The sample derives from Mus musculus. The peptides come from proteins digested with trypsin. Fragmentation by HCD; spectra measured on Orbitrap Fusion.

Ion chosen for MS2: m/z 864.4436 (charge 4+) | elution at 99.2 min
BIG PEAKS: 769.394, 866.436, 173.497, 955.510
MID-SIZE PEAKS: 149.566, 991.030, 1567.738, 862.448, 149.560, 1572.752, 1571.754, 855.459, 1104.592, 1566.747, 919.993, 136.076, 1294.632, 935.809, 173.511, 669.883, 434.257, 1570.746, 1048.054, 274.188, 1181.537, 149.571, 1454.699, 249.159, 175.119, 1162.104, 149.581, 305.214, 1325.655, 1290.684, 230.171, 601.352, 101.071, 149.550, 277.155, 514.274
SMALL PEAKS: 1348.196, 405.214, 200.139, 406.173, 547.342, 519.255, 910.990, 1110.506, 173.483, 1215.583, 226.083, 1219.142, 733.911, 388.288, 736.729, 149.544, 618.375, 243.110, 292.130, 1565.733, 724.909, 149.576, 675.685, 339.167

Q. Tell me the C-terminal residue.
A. R = arginine.

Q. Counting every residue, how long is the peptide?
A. The peptide has 30 residues.

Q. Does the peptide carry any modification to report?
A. Yes, the peptide carries a TMTpro tag on K22.

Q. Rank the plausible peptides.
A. IYQNIQDGSLDLNAAESGVQHK(+304.21)PSAPQGGR [99%]

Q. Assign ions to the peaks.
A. 101.071: Imm-Q; 136.076: Imm-Y; 175.119: y1; 243.110: internal-QGG; 249.159: a2; 277.155: b2; 305.214: cleaved tag; 405.214: b3; 406.173: internal-YQN; 514.274: y5; 519.255: b4; 601.352: y9++; 669.883: y10++; 724.909: y11-H2O++; 733.911: y11++; 736.729: y19+++; 769.394: y8; 910.990: y15-H2O++; 919.993: y15++; 955.510: y16++; 991.030: y17++; 1048.054: y18++; 1104.592: y19++; 1162.104: y20++; 1290.684: y23++; 1348.196: y24++

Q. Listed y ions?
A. y1, y5, y8, y9, y10, y11, y15, y16, y17, y18, y19, y20, y23 and y24.

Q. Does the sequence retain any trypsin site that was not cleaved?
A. Zero.

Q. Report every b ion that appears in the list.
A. b2, b3 and b4.